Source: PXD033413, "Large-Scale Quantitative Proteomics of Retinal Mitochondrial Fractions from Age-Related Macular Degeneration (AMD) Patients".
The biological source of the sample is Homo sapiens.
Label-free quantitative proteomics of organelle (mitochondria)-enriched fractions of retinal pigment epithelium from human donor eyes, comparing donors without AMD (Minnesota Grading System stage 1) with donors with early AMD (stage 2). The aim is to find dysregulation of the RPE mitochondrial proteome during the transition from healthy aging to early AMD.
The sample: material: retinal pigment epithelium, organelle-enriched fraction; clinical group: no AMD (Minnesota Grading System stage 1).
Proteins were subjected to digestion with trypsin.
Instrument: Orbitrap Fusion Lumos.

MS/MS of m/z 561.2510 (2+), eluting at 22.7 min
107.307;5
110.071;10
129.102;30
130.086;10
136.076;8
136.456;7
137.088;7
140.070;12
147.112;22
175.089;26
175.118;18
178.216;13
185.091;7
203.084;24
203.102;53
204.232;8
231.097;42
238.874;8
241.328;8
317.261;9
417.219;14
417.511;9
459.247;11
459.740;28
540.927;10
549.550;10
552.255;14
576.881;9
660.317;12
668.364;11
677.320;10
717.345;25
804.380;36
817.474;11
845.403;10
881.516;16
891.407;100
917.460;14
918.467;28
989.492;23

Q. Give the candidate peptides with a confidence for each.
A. TESSGGWQNR [0.99]

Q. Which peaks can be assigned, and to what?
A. y1 (175.118), a2 (203.102), b2 (231.097), y3 (417.219), y5 (660.317), y6 (717.345), y7 (804.380), y8 (891.407)

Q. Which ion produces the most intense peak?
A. The peak at m/z 891.407 is the ion y8, which here means the last 8 residues (SSGGWQNR), charge 1+.

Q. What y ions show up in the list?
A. y1, y3, y5, y6, y7 and y8.

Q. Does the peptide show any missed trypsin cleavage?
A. It has none.